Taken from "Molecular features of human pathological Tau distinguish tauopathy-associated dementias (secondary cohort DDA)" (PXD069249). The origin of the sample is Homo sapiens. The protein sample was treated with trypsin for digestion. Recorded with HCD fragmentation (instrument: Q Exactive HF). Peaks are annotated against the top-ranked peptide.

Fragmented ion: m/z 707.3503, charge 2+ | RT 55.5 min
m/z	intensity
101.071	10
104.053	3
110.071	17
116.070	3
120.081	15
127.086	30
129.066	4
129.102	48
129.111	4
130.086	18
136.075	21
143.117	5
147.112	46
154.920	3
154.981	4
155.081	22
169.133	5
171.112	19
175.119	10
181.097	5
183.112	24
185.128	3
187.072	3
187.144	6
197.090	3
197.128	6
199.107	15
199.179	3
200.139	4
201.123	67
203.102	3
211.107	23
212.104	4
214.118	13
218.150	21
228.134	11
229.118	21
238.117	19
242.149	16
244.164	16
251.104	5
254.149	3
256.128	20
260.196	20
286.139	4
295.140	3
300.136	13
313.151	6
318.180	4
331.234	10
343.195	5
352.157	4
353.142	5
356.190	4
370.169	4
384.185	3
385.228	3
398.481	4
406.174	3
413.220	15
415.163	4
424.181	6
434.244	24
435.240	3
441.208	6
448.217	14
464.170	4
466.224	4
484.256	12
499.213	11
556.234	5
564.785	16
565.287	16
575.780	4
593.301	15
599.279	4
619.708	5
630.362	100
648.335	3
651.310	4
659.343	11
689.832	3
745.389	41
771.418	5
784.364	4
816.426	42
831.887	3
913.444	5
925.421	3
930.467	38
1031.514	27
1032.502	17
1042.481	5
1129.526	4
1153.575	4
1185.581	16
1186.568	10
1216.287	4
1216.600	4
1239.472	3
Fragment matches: 147.112 = y1+; 218.150 = y2+; 331.234 = y3+; 434.244 = y4+; 630.362 = y6+; 745.389 = y7+; 816.426 = y8+; 930.467 = y9+; 1031.514 = y10+; 564.785 = y11++; 1185.581 = y12+; 593.301 = y12++; 229.118 = b2+; 286.139 = b3+; 129.102 = y1-H2O+; 130.086 = y1-NH3+; 200.139 = y2-H2O+; 913.444 = y9-NH3+; 211.107 = b2-H2O+; 466.224 = b5-H2O+; 651.310 = b7-H2O+; 201.123 = a2+; 127.086 = int. GP-CO; 155.081 = int. GP; 169.133 = int. PV-CO; 171.112 = int. PT-CO; 181.097 = int. PT-H2O; 185.128 = int. LA; 187.072 = int. AD; 197.128 = int. PV; 199.107 = int. PT; 238.117 = int. GPT-H2O; 254.149 = int. VGP; 256.128 = int. GPT; 295.140 = int. PTN-H2O; 300.136 = int. PVC; 313.151 = int. PTN; 370.169 = int. GPTN; 384.185 = int. PTNA; 413.220 = int. PVCL; 415.163 = int. DPVC; 484.256 = int. PVCLA; 499.213 = int. PTNAD; 565.287 = y11++ 13C
Interpretation: EVGPTNADPVCLAK [90%]
Modifications: none; Intensity explained: 68%; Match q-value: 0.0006; From protein: Ceruloplasmin (CP, P00450); Location: 524-537; Organism: Homo sapiens; Observed mass: 1412.686 Da; Order not fixed by the main ion series: E1-V2, P9-V10